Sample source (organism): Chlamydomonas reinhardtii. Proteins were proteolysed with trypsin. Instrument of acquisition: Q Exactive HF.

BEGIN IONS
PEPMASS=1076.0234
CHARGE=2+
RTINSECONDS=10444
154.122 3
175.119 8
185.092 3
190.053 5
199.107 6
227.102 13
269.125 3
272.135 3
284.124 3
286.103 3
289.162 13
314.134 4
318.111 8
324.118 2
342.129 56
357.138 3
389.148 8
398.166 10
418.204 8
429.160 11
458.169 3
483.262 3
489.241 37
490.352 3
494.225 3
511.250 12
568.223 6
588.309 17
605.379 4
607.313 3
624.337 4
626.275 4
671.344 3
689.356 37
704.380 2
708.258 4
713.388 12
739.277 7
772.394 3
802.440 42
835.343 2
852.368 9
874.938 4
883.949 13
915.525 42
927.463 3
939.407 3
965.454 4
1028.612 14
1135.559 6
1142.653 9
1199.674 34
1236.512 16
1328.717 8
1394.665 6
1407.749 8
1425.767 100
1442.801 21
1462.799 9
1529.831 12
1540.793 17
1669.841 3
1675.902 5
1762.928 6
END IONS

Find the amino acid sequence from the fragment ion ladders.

Neutral mass 2150.032 Da (precursor m/z 1076.0234, 2+).

In the y series, reading runs from the C-terminus and begins at water plus a proton (19.018):
y1 175.119: +156.101 = R
y2 289.162: +114.043 = N
y3 418.204: +129.042 = E
y4 489.241: +71.037 = A
y5 588.309: +99.068 = V
y6 689.356: +101.047 = T
y7 802.440: +113.084 = L/I
y8 915.525: +113.085 = L/I
y9 1028.612: +113.087 = L/I
y10 1142.653: +114.041 = N
y11 1199.674: +57.021 = G
y12 1328.717: +129.043 = E
y13 1425.767: +97.050 = P
y14 1540.793: +115.026 = D
y15 1669.841: +129.048 = E
Remaining mass between the last y ion and MH+: 481.20 = a gap (residues unknown)

Reading, N- to C-terminus: [481.20]EDPEGNLLLTVAENR (unresolved stretches are given as masses). Leu and Ile weigh the same, so both are written L.

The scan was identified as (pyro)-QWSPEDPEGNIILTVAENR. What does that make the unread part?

Gap 481.20 -> (pyro)-QWSP (481.196)
Peptide mass: 2150.028 Da (calculated).

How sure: confident, 99%
Fragment annotation: 175.119 [y1+] | 185.092 [int. SP] | 199.107 [int. PE-CO] | 227.102 [int. PE] | 272.135 [y2-NH3+] | 284.124 [int. PEG] | 289.162 [y2+] | 314.134 [int. SPE] | 324.118 [int. PED-H2O] | 342.129 [int. PED] | 398.166 [int. PEGN] | 418.204 [y3+] | 429.160 [int. SPED] | 489.241 [y4+] | 511.250 [int. PEGNI] | 568.223 [int. PEDPE] | 588.309 [y5+] | 624.337 [int. PEGNII] | 671.344 [y6-H2O+] | 689.356 [y6+] | 704.380 [y13-H2O++] | 708.258 [b6-H2O+] | 713.388 [y13++] | 802.440 [y7+] | 874.938 [y16-H2O++] | 883.949 [y16++] | 915.525 [y8+] | 927.463 [y17++] | 1028.612 [y9+] | 1142.653 [y10+] | 1199.674 [y11+] | 1236.512 [b11+] | 1328.717 [y12+] | 1407.749 [y13-H2O+] | 1425.767 [y13+] | 1540.793 [y14+] | 1669.841 [y15+]